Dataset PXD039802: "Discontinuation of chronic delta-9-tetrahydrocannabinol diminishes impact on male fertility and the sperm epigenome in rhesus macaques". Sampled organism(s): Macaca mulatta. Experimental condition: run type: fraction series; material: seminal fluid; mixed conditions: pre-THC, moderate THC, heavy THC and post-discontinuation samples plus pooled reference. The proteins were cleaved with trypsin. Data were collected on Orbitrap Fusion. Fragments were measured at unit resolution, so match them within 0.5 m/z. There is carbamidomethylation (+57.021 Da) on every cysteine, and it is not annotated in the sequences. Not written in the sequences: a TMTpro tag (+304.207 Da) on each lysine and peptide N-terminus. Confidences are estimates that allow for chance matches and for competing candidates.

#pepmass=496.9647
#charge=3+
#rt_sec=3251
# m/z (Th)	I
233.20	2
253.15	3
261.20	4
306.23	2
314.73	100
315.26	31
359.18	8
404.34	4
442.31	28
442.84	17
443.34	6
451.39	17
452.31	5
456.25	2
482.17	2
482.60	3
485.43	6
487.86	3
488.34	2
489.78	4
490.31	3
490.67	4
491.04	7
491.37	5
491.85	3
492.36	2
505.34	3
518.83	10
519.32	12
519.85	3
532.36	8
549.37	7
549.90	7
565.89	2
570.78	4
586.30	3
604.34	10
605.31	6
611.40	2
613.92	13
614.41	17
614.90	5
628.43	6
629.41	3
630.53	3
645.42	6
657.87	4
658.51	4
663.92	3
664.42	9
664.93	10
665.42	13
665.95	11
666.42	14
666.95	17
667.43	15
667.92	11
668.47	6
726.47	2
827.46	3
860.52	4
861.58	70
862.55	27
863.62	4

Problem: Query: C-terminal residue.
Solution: Arginine, R.

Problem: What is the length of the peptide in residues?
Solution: It contains 10 residues.

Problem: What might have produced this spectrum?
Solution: VQLTDIRPSR (confidence 99%)

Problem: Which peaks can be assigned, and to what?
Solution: 359.18: y3 +PSR | 314.73: y5 2+ +IR | 404.34: b1 +V | 532.36: b2 +Q | 645.42: b3 +L | 861.58: b5 +TD | 565.89: b7 2+ +IR | 614.41: b8 2+ +P | 862.55: b5 isotope

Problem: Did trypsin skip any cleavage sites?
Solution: None.

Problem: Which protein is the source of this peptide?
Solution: Anosmin-1 (ANOS1, F7E9U7), residues 248 to 257; number of other genes with the same peptide: 2.

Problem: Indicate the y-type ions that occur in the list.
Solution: y3 and y5.

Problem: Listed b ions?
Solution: b1, b2, b3, b5, b7 and b8.